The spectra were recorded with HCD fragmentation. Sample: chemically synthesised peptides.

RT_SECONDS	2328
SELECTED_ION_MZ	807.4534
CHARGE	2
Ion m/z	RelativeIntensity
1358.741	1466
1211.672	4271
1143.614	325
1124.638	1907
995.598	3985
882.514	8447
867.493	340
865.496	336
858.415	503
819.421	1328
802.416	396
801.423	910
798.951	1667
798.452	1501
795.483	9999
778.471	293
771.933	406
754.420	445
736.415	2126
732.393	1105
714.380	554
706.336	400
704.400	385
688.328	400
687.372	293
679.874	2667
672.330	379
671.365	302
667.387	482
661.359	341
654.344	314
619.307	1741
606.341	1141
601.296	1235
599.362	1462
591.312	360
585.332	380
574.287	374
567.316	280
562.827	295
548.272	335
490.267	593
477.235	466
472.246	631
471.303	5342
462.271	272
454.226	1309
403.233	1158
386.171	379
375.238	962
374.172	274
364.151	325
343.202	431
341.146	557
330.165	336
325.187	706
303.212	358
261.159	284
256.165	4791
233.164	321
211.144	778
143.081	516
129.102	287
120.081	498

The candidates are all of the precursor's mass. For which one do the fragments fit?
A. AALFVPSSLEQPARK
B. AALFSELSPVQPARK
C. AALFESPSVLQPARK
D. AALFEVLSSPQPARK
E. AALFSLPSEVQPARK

Best fit: B
In terms of matched b and y ions, the counts are 13 for A, 21 for B, 15 for C, 13 for D and 16 for E.

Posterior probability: 99%
Peak annotations:
120.08: imm F
129.10: y1-18
143.08: b2
233.16: int. LF-28
256.17: b3
261.16: int. LF
303.21: y2
325.19: int. PVQ
330.17: int. SEL
364.15: int. FSE
375.24: a4
403.23: b4
462.27: a5
471.30: y4
477.24: int. LFSE
490.27: b5
562.83: y10^2
591.31: a6
599.36: y5
601.30: b6-18
606.34: y11^2
619.31: b6
671.37: y12-17^2
679.87: y12^2
704.40: a7
714.38: b7-18
732.39: b7
736.42: y13^2
771.93: y14^2
795.48: y7
798.45: prec-18^2
798.95: prec-18^2 M+1
819.42: b8
865.50: y8-17
882.51: y8
995.60: y9
1124.64: y10
1211.67: y11
1358.74: y12